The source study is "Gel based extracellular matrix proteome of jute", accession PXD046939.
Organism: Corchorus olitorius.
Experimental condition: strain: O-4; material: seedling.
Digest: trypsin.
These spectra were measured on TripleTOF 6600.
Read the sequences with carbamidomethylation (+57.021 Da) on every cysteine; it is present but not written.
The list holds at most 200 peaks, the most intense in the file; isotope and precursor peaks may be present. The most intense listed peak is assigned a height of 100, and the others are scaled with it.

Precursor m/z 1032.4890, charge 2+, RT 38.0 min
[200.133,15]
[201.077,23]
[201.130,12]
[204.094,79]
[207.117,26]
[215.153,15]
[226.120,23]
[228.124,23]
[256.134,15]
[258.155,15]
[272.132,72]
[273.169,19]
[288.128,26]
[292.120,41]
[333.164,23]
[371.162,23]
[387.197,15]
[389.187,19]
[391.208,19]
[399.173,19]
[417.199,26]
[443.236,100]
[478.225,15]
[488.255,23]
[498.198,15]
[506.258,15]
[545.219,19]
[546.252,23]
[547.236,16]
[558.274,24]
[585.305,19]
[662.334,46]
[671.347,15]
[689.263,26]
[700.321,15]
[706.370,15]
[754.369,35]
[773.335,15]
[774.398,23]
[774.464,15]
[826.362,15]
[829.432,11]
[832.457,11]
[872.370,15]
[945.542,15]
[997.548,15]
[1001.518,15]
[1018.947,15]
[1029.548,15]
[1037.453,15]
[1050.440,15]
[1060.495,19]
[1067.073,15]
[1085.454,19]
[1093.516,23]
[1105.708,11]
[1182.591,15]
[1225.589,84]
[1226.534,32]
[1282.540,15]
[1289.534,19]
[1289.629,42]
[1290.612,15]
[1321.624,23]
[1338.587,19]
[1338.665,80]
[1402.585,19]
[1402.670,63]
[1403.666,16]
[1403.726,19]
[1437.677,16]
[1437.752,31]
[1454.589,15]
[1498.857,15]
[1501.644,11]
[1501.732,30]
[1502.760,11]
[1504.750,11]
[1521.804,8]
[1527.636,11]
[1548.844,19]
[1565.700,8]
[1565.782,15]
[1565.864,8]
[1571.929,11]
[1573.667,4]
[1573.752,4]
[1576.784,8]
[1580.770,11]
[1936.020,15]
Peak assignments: y4 = 443.236, y11-CH4SO = 1225.589, y12-CH4SO = 1338.665, b3 = 272.132, y12 = 1402.670, b6 = 662.334, y13-CH4SO = 1437.752, y13 = 1501.732, y5 = 558.274, b5-H2O = 545.219, y9 = 1060.495, y11 = 1289.534, y12 13C = 1403.666, y14-CH4SO = 1565.782, y6 = 671.347, y13 13C = 1502.760
Suggested sequence: EAAYQVINDELM[Oxidation]LDGNPR (0.90)
Modifications: oxidation on M12
Chemical formula: C87H138N24O32S
Theoretical neutral mass: 2062.9630 Da
Precursor error: +0.2 ppm
Cleavages seen: 8 of 17
Source protein: Glutamate decarboxylase (COLO4_33009, A0A1R3GWS6)